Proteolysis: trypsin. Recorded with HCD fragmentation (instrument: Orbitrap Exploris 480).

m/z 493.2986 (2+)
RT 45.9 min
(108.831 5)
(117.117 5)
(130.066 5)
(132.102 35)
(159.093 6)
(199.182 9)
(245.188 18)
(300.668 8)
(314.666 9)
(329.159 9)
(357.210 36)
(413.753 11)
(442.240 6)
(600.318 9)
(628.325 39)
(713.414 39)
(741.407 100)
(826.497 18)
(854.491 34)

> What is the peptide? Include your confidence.
GDRLWLLL 99%

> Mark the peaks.
132.102 (y1), 245.188 (y2), 329.159 (b3), 442.240 (b4), 628.325 (b5), 314.666 (b5^2), 741.407 (b6), 854.491 (b7), 713.414 (a6), 826.497 (a7), 159.093 (immonium W)

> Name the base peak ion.
The peak at m/z 741.407 is the ion b6, which here means the first 6 residues (GDRLWL), charge 1+.

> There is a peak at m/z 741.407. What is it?
The ion b6 gives the peak at m/z 741.407; it corresponds to the first 6 residues (GDRLWL), charge 1+.

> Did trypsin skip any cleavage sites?
Uncut after R3; total 1.